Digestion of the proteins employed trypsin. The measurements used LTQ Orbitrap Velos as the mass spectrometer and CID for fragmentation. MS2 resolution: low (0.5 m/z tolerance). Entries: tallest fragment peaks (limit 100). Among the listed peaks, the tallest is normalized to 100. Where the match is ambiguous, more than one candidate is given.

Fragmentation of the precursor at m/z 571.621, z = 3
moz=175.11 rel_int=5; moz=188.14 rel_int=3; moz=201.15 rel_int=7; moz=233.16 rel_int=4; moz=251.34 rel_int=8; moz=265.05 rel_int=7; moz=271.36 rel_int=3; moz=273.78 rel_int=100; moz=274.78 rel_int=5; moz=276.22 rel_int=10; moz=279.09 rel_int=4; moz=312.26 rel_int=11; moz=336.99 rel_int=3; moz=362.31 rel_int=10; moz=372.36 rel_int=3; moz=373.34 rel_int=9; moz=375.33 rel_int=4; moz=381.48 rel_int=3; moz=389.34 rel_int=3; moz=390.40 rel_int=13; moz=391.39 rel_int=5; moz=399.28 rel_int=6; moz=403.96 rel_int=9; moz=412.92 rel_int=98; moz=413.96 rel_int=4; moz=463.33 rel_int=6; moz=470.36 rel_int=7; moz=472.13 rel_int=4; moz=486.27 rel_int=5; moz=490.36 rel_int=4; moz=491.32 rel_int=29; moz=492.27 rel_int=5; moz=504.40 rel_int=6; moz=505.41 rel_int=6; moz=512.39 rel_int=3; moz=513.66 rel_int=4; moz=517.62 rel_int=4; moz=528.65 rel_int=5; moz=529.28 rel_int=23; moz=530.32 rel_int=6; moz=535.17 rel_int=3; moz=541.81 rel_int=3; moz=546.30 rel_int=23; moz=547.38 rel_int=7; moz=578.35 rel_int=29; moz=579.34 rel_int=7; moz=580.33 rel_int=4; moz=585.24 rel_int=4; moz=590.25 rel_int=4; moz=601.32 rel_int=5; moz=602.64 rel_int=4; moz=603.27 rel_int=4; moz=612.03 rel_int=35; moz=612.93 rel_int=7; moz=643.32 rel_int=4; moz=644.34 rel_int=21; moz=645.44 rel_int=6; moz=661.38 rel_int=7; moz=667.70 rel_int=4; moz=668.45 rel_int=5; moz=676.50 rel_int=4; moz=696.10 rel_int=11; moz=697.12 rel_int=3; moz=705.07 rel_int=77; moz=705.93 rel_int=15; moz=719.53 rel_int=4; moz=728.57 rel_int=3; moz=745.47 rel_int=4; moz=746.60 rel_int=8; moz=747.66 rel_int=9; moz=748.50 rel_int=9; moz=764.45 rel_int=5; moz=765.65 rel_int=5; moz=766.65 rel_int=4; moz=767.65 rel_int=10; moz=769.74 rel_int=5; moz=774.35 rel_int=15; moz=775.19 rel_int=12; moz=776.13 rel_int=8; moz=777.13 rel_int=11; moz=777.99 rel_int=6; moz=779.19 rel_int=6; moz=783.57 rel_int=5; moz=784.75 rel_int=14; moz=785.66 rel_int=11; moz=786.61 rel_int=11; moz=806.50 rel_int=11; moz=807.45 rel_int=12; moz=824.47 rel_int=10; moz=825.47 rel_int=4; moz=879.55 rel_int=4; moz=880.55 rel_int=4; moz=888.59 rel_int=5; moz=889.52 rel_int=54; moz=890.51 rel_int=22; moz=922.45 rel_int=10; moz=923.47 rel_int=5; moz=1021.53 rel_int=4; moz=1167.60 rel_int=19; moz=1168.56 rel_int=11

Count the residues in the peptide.
13 amino acid residues.

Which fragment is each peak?
y1+ = 175.11, y2+ = 276.22, y5+ = 546.30, y5++ = 273.78, y6+ = 661.38, y7+ = 824.47, y7++ = 412.92, y8++ = 470.36, y11++ = 612.03, y12++ = 676.50, b1+ = 362.31, b2+ = 491.32, b3+ = 578.35, b5+ = 774.35, b6+ = 889.52, b8+ = 1167.60, b11++ = 719.53, y5-NH3+ = 529.28, y6-NH3+ = 644.34, y7-NH3+ = 807.45, y7-H2O++ = 403.96, y8-NH3+ = 922.45, a2+ = 463.33, b2+ isotope = 492.27, y5-NH3+ isotope = 530.32, y5+ isotope = 547.38, b3+ isotope = 579.34, y6-NH3+ isotope = 645.44, y7+ isotope = 825.47, b6+ isotope = 890.51, y8-NH3+ isotope = 923.47, b8+ isotope = 1168.56

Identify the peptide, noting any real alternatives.
[+304.2054]-GESPVDYDGGRTR
Chance of being right: 0.99

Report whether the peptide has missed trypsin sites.
1, after R11.